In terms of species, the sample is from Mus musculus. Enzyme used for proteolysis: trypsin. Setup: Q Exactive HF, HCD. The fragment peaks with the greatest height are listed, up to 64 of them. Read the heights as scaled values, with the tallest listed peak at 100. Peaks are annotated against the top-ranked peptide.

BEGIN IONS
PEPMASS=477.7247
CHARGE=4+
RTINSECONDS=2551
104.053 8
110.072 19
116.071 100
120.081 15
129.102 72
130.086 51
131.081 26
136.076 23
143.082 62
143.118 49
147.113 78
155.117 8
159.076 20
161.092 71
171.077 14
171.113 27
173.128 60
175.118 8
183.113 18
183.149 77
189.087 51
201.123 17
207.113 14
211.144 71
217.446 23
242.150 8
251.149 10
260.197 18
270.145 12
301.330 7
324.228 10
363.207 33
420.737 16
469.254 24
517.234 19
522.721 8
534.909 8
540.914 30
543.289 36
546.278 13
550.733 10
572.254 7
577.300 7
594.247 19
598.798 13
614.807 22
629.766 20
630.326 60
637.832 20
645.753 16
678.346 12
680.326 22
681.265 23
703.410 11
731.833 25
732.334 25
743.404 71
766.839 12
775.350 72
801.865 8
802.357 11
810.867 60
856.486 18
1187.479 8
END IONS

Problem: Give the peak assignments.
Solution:
y1 +K	147.113
y2 +L	260.197
y3 +C	363.207
y5 +VD	577.300
y6 +T	678.346
y9^2 +RQE	546.278
y10^2 +H	614.807
y11^2 +M	680.326
y12^2 +C	731.833
y13^2 +S	775.350
y13^3	517.234
y14^2 +A	810.867
y14^3	540.914
b2 +ST	189.087
y1-18	129.102
y1-17	130.086
y13-17^2	766.839
y14-18^2	801.865
y14-17^2	802.357
b2-18	171.077
b3-18	270.145
a2	161.092
immonium M	104.053
immonium H	110.072
y12^2 13C	732.334

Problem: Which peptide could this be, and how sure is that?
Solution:
1. STVASCMHRQETVDCLK	confident

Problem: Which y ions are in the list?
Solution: y1, y2, y3, y5, y6, y9, y10, y11, y12, y13 and y14.

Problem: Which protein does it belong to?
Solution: Calcium/calmodulin-dependent protein kinase type II subunit alpha (Camk2a, P11798), residues 275 to 291.

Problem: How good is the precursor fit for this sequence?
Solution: The error is -0.1 ppm relative to the theoretical m/z of 477.7248.

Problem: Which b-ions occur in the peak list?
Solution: b2.